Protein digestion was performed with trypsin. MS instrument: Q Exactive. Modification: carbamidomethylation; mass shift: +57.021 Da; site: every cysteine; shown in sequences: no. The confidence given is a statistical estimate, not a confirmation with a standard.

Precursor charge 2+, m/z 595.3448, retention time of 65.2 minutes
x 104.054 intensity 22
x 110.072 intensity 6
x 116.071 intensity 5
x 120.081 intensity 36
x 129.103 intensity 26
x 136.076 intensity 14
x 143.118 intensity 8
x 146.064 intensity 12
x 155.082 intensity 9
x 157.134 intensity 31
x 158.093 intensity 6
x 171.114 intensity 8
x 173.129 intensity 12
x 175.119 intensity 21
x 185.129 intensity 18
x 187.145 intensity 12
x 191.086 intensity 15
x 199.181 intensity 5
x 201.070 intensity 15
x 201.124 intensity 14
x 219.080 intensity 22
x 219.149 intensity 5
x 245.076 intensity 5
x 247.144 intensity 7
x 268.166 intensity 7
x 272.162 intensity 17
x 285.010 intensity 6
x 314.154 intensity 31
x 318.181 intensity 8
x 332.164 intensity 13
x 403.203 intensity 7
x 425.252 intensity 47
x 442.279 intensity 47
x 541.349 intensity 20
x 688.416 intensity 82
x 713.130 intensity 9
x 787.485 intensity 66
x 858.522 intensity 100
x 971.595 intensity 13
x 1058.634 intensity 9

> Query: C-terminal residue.
Arginine (R)

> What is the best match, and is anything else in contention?
MSIAVFVPGIR - near certain, 99%

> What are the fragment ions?
858.522 -> y8, 688.416 -> y6, 787.485 -> y7, 425.252 -> y4-NH3, 442.279 -> y4, 120.081 -> Imm-F, 314.154 -> b3-H2O, 157.134 -> int(IA-CO), 219.080 -> b2, 104.054 -> Imm-M, 175.119 -> y1, 541.349 -> y5, 185.129 -> int(IA), 272.162 -> int(SIA), 201.070 -> b2-H2O, 191.086 -> a2, 201.124 -> int(SI), 332.164 -> b3, 173.129 -> int(SI-CO), 155.082 -> int(PG), 1058.634 -> y10, 143.118 -> int(AV-CO), 318.181 -> int(AVF), 171.114 -> int(AV), 403.203 -> b4, 268.166 -> int(PGI), 247.144 -> int(VF), 158.093 -> y1-NH3, 219.149 -> int(VF-CO)

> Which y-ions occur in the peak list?
y1, y4, y5, y6, y7, y8 and y10.